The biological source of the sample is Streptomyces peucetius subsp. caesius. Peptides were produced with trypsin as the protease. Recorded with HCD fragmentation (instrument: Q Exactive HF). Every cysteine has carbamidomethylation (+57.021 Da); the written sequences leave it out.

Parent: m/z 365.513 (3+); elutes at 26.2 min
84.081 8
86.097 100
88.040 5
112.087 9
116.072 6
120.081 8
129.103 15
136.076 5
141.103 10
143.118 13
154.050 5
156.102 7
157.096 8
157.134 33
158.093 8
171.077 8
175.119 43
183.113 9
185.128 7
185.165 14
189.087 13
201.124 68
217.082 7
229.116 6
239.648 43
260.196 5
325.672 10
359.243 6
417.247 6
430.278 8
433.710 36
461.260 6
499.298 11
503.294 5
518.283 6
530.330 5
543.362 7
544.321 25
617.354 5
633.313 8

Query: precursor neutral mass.
1093.517 Da, i.e. (m/z − 1.00728) × 3.

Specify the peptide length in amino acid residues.
A total of 9 residues.

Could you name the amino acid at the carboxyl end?
It is arginine (R).

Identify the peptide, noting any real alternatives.
DLSEGDFRR
How sure: probable, 90%
Alternative assignments: nothing close

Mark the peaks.
175.119 → y(1)
239.648 → y(3) 2+
325.672 → y(5) 2+
433.710 → y(7) 2+
229.116 → b(2)
158.093 → y(1)-NH3
461.260 → y(3)-NH3
633.313 → y(5)-NH3
88.040 → a(1)
201.124 → a(2)
189.087 → internal-SE-CO
217.082 → internal-SE
86.097 → imm L/I
112.087 → imm R-NH3
120.081 → imm F